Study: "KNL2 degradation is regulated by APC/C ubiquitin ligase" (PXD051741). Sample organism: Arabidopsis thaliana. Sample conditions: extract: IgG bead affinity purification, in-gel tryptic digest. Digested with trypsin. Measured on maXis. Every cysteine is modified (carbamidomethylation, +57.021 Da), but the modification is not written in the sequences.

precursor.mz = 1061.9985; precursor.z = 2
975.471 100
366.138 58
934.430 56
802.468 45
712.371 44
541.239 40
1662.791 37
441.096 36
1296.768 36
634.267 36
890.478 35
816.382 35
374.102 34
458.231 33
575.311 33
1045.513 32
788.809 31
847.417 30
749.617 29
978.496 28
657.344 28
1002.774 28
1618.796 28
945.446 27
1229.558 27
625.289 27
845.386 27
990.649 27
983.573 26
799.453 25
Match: EVEFEDLIDVTEEIVQES
Probability: 90%
Runners-up: none found
Modifications: none | Formula: C92H143N19O38 | Error: -0.8 ppm | Bond coverage: 5 of 17 | Precursor neutral mass: 2121.982 Da | Order taken from the database: E1-F4, D6-I8, D9-V10, T11-E13, I14-S18
Ions assigned:
mz,ion
575.31,y5
634.27,b5
934.43,y8
975.47,b8
1618.80,y14